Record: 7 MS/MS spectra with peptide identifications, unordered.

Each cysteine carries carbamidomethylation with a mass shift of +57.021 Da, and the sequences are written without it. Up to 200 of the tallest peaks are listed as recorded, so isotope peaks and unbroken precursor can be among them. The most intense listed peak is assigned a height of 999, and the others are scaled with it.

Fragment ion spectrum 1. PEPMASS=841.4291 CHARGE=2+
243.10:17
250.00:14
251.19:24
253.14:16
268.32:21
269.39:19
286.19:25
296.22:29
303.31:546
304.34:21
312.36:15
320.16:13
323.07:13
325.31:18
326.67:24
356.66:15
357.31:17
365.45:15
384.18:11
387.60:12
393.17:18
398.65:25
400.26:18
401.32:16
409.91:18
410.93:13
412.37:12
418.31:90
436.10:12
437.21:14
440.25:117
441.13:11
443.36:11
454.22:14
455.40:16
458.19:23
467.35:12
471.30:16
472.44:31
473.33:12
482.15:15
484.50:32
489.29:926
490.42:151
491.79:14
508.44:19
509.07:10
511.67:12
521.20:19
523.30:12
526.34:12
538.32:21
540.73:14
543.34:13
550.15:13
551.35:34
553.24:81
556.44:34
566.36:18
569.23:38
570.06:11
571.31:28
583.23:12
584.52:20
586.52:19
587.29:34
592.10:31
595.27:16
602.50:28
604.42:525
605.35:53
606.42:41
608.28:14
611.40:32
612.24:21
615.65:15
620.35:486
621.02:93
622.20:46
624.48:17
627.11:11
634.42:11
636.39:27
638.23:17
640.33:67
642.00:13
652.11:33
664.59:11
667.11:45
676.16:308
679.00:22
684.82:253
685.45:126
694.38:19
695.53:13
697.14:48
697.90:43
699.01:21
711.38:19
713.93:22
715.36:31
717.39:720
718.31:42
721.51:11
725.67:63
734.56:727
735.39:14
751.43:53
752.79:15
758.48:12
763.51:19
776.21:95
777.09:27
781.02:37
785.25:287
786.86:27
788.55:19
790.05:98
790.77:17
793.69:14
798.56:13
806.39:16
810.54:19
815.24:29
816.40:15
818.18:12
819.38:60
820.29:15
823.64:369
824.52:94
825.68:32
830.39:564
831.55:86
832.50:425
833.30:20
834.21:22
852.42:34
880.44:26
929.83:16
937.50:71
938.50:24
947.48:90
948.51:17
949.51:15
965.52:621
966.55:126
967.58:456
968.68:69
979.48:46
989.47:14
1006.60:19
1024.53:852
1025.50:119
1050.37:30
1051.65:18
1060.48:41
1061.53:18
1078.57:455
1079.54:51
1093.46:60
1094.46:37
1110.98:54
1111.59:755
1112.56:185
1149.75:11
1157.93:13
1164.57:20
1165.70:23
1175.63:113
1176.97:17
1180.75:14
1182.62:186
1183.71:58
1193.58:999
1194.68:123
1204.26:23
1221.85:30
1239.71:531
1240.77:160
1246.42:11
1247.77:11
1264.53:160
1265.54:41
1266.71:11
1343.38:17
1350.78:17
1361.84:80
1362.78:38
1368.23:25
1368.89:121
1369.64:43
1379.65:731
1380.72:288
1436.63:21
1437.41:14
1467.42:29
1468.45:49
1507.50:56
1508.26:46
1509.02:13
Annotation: y3 +GAR 303.31; y4 +D 418.31; y5 +A 489.29; y6 +D 604.42; y7 +I 717.39; y8 +I 830.39; y9 +H 967.58; y10 +G 1024.53; y11 +S 1111.59; y12 +A 1182.62; y13 +G 1239.71; y13(2+) 620.35; y14 +E 1368.89; y14(2+) 684.82; y15(2+) +V 734.56; y16(2+) +T 785.25; b6 571.31; b8 +SG 715.36; b9 +H 852.42; b10 +I 965.52; b11 +I 1078.57; b12 +D 1193.58; b13 +A 1264.53; b14 +D 1379.65; b15 +G 1436.63; y6-NH3 587.29; y16-H2O(2+) 776.21; b3-H2O 296.22; b6-H2O 553.24; b7-H2O 640.33; b10-H2O 947.48; b12-H2O 1175.63; b14-H2O 1361.84; precursor-H2O(2+) 832.50; y5+i 490.42; y6+i 605.35; y7+i 718.31; y8+i 831.55; b10-H2O+i 948.51; b10+i 966.55; y9+i 968.68; y10+i 1025.50; b11+i 1079.54; y11+i 1112.56; y12+i 1183.71; b12+i 1194.68; y13+i 1240.77; b13+i 1265.54; b14-H2O+i 1362.78; b14+i 1380.72
Potential peptides:
#1 ITVEGASGHIIDADGAR (prob. 0.99)
Modifications: none
Error: +0.3 ppm
Order taken from the database: A16-R17

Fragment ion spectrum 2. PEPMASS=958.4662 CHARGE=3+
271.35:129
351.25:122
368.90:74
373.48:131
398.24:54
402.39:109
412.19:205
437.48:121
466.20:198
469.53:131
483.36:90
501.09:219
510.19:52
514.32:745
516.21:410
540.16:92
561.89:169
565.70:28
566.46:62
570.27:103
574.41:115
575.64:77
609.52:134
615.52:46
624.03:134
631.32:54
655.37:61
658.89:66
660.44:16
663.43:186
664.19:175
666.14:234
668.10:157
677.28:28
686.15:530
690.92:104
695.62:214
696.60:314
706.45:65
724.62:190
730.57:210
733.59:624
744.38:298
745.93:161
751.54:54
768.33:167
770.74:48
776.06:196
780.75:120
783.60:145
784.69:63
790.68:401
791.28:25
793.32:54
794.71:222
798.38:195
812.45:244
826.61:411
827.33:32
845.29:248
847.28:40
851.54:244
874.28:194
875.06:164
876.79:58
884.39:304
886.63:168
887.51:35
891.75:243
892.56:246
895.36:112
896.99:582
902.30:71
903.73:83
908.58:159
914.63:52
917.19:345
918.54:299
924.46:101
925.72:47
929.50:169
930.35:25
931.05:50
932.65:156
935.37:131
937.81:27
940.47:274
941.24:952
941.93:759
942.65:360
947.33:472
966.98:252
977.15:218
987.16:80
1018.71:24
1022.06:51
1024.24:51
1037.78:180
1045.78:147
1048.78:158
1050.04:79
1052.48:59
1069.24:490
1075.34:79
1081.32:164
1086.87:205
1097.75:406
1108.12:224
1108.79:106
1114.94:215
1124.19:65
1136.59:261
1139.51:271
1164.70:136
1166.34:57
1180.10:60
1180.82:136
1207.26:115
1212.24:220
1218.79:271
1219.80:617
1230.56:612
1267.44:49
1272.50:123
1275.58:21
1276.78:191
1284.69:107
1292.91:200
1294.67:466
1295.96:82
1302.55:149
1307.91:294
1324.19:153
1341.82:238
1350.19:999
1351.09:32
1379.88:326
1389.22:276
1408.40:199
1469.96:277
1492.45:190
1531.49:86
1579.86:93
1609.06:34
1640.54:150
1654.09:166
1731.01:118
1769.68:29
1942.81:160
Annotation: y3 +QVR 402.39; y4 +N 516.21; y5 +F 663.43; y7 +DY 941.24; y12(2+) 733.59; y13 +N 1579.86; y13(2+) 790.68; b6 570.27; b14 1294.67; b20(2+) 966.98; b26(2+) 1350.19; y7-NH3 924.46; y9-NH3 1136.59; b11-NH3 1052.48; b19-H2O(2+) 908.58; y6 or b9 826.61
Potential peptides:
#1 NSPTGIAANENPGANPNTLVDYFNQVR (prob. 0.90)
Modifications: none
Error: +1.0 ppm
Order taken from the database: N1-I6, A7-A14, P16-V20, D21-Y22, Q25-V26

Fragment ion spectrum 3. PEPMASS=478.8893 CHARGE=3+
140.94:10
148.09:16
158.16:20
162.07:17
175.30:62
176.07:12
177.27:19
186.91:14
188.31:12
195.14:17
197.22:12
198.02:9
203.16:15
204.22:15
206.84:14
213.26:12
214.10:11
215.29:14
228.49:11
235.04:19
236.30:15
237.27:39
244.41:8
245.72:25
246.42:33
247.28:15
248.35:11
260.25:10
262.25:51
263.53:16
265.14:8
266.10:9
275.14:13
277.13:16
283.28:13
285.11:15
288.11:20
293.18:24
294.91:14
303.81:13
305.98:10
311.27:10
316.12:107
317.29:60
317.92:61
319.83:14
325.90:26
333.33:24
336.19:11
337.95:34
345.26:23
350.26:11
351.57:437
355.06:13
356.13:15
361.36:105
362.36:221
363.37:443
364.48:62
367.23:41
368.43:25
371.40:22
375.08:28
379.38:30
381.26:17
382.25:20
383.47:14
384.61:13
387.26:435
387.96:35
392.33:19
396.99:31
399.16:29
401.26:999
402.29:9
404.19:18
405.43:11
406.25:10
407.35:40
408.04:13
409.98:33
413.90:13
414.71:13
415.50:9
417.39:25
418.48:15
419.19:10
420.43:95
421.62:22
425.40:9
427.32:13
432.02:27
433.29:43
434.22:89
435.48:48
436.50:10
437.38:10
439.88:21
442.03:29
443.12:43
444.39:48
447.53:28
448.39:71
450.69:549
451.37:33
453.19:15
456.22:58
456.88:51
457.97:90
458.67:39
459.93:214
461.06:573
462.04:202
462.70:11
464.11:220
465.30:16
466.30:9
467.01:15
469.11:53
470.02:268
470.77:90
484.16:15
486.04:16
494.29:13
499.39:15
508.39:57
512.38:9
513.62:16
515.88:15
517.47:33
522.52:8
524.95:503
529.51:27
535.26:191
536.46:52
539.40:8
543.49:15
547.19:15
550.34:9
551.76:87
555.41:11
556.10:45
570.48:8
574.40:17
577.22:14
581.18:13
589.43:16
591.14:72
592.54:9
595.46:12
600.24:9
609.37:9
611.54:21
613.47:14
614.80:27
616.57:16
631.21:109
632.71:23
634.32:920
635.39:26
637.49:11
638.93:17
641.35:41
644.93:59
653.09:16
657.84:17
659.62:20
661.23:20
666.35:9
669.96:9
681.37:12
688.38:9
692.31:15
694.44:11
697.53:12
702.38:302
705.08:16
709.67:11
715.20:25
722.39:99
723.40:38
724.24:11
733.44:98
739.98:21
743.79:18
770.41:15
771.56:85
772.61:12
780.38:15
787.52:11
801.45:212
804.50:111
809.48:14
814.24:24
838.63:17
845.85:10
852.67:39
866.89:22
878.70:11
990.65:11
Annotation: y3 +DAK 333.33; y4 +S 420.43; y5 +D 535.26; y6 +V 634.32; y7 +V 733.44; y7(2+) 367.23; y8 +A 804.50; y10(2+) +PM[+15.9949] 524.95; b3 +RDD 387.26; b6 +PM[+15.9949]A 702.38; b6(2+) 351.57; b7 +V 801.45; b7(2+) 401.26; b8(2+) +V 450.69; b9(2+) +D 508.39; b10(2+) +S 551.76; b12(2+) +DA 644.93; y4+i 421.62; y6+i 635.39
Potential peptides:
#1 RDDPM[+15.9949]AVVDSDAK (prob. 0.99)
Modifications: oxidation on M5
Error: +0.3 ppm
Order taken from the database: R1-D3, P4-M5, D11-A12

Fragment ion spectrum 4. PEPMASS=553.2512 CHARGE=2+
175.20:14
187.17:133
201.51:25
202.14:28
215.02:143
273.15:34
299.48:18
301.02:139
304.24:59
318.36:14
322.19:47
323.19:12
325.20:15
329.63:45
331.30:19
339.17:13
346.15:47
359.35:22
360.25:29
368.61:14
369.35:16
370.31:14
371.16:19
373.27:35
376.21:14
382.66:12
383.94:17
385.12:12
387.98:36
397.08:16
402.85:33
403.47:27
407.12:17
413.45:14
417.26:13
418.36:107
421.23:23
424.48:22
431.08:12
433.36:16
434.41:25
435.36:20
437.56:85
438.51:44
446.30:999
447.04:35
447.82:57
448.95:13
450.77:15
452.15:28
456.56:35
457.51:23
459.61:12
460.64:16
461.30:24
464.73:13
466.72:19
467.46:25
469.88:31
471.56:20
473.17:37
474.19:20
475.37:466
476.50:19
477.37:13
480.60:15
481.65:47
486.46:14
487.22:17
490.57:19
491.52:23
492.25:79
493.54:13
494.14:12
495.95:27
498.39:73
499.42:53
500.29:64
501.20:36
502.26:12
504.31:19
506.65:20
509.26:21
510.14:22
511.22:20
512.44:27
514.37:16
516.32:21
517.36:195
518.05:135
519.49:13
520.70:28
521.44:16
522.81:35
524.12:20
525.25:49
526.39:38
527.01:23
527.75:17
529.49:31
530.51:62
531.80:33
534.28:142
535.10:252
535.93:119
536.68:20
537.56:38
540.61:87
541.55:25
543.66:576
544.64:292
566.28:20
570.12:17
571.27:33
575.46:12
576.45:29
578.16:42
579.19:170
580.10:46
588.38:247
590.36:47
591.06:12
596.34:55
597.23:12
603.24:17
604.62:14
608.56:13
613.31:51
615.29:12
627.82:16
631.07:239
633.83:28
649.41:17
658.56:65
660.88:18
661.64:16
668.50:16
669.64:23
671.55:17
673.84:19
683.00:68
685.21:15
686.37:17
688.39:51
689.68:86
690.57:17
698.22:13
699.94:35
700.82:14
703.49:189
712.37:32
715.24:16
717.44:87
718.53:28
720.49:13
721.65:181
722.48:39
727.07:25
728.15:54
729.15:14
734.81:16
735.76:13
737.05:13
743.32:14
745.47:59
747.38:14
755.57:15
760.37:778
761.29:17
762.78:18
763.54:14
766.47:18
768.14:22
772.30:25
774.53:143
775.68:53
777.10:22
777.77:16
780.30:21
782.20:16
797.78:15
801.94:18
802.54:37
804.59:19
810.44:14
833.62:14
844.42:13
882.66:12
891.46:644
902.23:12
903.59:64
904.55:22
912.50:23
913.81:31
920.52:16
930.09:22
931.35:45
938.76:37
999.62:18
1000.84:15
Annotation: y2 +ER 304.24; y3 +N 418.36; y4 +G 475.37; y5 +L 588.38; y6 +D 703.49; y7 +G 760.37; y8 +M 891.46; y8(2+) 446.30; b2 +DV 215.02; b3 +M 346.15; b5 +GD 518.05; b7 +LG 688.39; b8 +N 802.54; b9 +E 931.35; b5-H2O 500.29; b6-H2O 613.31; a2 187.17; y4+i 476.50; y7+i 761.29
Potential peptides:
#1 DVMGDLGNER (prob. 0.99)
Modifications: none
Error: +0.8 ppm
Order taken from the database: D1-V2

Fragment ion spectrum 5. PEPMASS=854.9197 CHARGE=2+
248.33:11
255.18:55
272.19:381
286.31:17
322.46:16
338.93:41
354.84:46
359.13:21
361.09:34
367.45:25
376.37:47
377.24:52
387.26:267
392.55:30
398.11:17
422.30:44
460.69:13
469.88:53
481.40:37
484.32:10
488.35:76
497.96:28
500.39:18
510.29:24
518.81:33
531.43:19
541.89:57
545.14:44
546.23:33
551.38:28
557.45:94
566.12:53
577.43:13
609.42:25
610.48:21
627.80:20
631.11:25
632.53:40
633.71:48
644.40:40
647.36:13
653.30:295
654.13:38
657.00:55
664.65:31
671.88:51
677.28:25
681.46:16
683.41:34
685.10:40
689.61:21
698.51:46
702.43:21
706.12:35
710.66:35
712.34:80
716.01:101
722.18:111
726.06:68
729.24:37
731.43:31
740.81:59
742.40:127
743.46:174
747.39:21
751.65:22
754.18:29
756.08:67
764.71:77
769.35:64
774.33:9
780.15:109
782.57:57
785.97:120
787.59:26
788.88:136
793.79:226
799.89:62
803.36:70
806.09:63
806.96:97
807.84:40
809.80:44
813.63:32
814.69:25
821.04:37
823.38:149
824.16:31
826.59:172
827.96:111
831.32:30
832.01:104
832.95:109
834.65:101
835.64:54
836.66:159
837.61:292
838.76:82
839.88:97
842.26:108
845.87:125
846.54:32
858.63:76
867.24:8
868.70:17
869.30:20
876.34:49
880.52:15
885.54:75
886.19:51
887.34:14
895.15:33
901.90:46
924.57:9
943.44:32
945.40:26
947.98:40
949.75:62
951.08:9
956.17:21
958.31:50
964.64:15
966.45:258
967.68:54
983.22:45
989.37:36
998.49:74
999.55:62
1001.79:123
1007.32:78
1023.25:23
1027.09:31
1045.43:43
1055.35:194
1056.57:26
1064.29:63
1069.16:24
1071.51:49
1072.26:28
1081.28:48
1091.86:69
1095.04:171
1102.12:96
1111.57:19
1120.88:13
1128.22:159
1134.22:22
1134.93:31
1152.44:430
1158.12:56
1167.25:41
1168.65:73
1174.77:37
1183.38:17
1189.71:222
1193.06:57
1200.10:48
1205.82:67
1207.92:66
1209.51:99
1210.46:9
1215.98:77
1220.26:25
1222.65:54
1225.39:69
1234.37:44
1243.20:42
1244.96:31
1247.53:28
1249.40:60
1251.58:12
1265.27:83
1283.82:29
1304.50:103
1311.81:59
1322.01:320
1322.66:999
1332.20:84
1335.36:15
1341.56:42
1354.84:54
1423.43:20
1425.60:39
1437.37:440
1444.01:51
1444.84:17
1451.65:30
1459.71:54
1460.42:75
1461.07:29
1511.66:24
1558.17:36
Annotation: y2 +PR 272.19; y3 +D 387.26; y5 +GI 557.45; y6 +W 743.46; y10 1189.71; y12(2+) +YA 712.34; b9 966.45; b10 +W 1152.44; b11 +G 1209.51; b12 +I 1322.66; b13 +D 1437.37; b12-H2O 1304.50; precursor-H2O(2+) 845.87; b11+i 1210.46
Potential peptides:
#1 DAVYAFDAIWGIDPR (prob. 0.99)
Modifications: none
Error: -0.5 ppm
Order taken from the database: D1-V3, Y4-A5, F6-I9, P14-R15

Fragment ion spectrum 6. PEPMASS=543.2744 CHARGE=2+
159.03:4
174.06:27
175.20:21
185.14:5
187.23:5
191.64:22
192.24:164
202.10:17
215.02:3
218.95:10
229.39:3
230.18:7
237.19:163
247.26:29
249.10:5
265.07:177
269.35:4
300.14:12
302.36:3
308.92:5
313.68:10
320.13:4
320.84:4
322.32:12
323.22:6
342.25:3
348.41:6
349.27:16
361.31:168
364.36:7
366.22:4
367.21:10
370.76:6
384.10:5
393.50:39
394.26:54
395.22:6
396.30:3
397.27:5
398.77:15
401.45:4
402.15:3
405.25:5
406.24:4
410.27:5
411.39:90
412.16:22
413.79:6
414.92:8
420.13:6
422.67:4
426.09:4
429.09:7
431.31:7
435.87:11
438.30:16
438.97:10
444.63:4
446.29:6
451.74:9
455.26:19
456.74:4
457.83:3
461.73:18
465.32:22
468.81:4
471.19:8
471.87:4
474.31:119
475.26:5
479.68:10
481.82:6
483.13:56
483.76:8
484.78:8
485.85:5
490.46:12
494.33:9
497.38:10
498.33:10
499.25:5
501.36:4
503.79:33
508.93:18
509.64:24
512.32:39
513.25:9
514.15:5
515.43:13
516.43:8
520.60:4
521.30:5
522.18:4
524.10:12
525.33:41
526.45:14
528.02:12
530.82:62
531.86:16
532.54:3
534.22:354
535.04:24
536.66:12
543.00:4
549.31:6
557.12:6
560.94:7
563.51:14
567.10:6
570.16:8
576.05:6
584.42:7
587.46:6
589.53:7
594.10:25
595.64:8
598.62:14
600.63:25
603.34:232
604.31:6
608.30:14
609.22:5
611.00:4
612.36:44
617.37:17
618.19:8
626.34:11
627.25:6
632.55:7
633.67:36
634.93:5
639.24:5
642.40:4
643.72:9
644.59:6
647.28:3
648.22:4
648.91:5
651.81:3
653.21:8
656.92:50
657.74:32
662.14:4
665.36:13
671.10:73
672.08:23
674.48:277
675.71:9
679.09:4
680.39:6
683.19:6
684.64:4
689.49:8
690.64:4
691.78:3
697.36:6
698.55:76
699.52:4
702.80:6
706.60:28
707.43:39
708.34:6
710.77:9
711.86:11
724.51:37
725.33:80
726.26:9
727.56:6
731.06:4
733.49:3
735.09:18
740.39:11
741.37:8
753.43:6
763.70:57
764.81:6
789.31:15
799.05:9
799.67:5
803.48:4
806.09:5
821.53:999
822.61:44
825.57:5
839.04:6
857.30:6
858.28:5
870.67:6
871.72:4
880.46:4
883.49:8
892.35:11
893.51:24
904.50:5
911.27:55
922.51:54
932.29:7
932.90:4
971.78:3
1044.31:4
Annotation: y2 +WR 361.31; y3 +L 474.31; y4 +E 603.34; y5 +A 674.48; y6 +F 821.53; y6(2+) 411.39; y7 +T 922.51; b2 +YT 265.07; b4 +FA 483.13; b5 +E 612.36; b6 +L 725.33; b7 +W 911.27; b2-H2O 247.26; b3-H2O 394.26; b4-H2O 465.32; b6-H2O 707.43; b7-H2O 893.51; a2 237.19; precursor-H2O(2+) 534.22; b3-H2O+i 395.22; y3+i 475.26; y4+i 604.31; b6-H2O+i 708.34; b6+i 726.26; y6+i 822.61
Potential peptides:
#1 YTFAELWR (prob. 0.99)
Modifications: none
Error: +0.1 ppm
Order taken from the database: none

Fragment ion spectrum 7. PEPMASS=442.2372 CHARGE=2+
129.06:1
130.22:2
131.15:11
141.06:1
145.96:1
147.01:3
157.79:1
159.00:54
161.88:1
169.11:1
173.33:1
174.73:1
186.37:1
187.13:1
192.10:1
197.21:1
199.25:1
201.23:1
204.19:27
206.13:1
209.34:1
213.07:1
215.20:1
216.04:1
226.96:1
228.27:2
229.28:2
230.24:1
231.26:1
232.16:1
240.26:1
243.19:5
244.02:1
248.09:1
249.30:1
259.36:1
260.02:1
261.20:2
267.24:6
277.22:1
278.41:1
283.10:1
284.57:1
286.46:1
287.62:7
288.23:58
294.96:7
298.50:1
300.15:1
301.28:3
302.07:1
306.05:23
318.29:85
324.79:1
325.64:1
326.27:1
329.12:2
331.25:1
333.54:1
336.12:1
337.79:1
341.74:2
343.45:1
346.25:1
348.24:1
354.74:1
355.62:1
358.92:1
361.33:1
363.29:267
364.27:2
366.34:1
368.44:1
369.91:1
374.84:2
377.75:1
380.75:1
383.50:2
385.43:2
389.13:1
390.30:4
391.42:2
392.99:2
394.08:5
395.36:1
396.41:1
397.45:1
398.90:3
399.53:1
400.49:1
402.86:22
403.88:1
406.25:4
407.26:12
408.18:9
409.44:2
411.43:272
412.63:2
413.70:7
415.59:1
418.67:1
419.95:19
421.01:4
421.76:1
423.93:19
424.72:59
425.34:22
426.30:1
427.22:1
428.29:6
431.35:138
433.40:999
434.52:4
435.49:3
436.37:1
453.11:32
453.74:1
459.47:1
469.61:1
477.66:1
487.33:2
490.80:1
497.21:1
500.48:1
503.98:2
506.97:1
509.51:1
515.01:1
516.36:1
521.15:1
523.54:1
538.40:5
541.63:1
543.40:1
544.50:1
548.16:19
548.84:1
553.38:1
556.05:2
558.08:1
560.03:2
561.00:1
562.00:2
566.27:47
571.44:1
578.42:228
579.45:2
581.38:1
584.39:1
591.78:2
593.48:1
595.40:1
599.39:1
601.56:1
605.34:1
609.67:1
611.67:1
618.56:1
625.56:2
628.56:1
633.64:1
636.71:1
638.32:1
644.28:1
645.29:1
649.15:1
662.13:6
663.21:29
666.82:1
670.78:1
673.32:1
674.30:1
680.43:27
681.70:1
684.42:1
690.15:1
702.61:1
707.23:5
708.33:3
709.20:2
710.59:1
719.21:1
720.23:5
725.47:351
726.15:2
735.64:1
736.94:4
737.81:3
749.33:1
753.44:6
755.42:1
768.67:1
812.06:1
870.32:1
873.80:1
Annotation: y2 +GK 204.19; y3 +N 318.29; y4 +L 431.35; y5 +F 578.42; y6 +F 725.47; y6(2+) 363.29; b2 +GT 159.00; b5 +FFL 566.27; b6 +N 680.43; b3-H2O 288.23; a4 425.34; precursor-H2O(2+) 433.40; y5+i 579.45
Potential peptides:
#1 GTFFLNGK (prob. 0.99)
Modifications: none
Error: -0.1 ppm
Order taken from the database: G1-T2, G7-K8

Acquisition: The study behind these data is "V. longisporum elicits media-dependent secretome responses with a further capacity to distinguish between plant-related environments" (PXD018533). Species: Verticillium longisporum. Conditions of this sample: strain: Vl43; material: culture supernatant (exoproteome); medium: simulated xylem medium; time: 4 days in test medium after 4 days pre-culture. The proteins were cleaved with trypsin. MS/MS on LTQ Orbitrap Velos, fragmentation by CID. Fragment tolerance: 0.5 m/z.